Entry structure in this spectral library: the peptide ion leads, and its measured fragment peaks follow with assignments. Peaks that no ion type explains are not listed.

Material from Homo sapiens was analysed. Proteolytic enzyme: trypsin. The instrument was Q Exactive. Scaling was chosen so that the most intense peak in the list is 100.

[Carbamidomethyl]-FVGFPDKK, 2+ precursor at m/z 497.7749
```text
120.082/14.8 immonium F
129.103/23.7 y1-H2O+
130.087/2.7 y1-NH3+
147.114/4.3 y1+
177.103/100.0 a1+
185.093/1.3 internal-PD-CO
213.088/10.7 internal-PD
244.131/4.6 internal-DK
257.199/3.2 y2-H2O+
258.183/2.0 y2-NH3+
275.210/17.0 y2+
276.172/33.4 a2+
304.168/4.0 b2+
341.184/18.5 internal-PDK
361.189/4.0 b3+
390.237/1.8 y3+
469.280/3.0 y4-H2O+
487.290/18.8 y4+
634.357/1.2 y5+
691.381/13.0 y6+
790.450/4.4 y7+
```
Conf.: probable, 90%

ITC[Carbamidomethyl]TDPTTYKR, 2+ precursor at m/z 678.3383
```text
133.044/24.0 immonium C(cam)
175.120/21.7 y1+
187.145/20.5 a2+
197.129/4.6 b2-H2O+
215.140/10.7 b2+
234.092/11.6 internal-TC[Carbamidomethyl]-CO
244.076/6.9 internal-TC[Carbamidomethyl]-H2O
262.087/15.3 internal-TC[Carbamidomethyl]
286.188/4.2 y2-NH3+
357.160/11.3 b3-H2O+
359.102/9.3 internal-C[Carbamidomethyl]TD-H2O
377.114/9.0 internal-C[Carbamidomethyl]TD
383.218/6.7 y6++
466.278/3.9 y3+
478.163/3.9 internal-TC[Carbamidomethyl]TD
571.271/6.6 y9++
621.794/3.8 y10++
747.416/2.4 y6-H2O+
748.403/4.1 y6-NH3+
765.428/100.0 y6+
880.455/12.9 y7+
981.502/16.7 y8+
1141.535/13.9 y9+
1242.582/4.6 y10+
```
Conf.: secure, 99%